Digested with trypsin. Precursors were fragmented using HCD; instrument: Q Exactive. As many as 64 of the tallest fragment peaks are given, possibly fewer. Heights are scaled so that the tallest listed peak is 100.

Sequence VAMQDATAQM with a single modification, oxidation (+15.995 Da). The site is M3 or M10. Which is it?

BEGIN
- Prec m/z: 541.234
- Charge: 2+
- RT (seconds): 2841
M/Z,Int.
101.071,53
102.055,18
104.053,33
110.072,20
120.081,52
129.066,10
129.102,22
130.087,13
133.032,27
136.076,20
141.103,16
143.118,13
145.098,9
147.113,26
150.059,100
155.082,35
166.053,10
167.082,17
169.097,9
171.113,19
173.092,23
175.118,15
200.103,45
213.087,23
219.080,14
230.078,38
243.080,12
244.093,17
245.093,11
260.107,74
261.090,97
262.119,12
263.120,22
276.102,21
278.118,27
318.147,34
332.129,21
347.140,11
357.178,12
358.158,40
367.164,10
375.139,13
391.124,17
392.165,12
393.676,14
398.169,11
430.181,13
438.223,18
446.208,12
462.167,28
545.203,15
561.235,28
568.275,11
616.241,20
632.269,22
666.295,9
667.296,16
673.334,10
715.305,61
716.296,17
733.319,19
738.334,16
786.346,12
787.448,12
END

Modification at M3 explains y1 at 150.059, b3 at 318.147 and b5 at 561.235; modification at M10 does not. The answer is M3, corresponding to VAM[Oxidation]QDATAQM.

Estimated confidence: very high
Marked peaks: y1 (150.059), y2 (278.118), b2 (171.113), b3 (318.147), b4 (446.208), b5 (561.235), b6 (632.269), b7 (733.319), y2-H2O (260.107), y2-NH3 (261.090), y3-NH3 (332.129), b6-CH4SO (568.275), b7-H2O (715.305), b7-NH3 (716.296), b8-H2O (786.346), a2 (143.118), internal AM[Oxidation]Q (347.140), internal AM[Oxidation]QD (462.167), Q immonium (101.071), M immonium (104.053)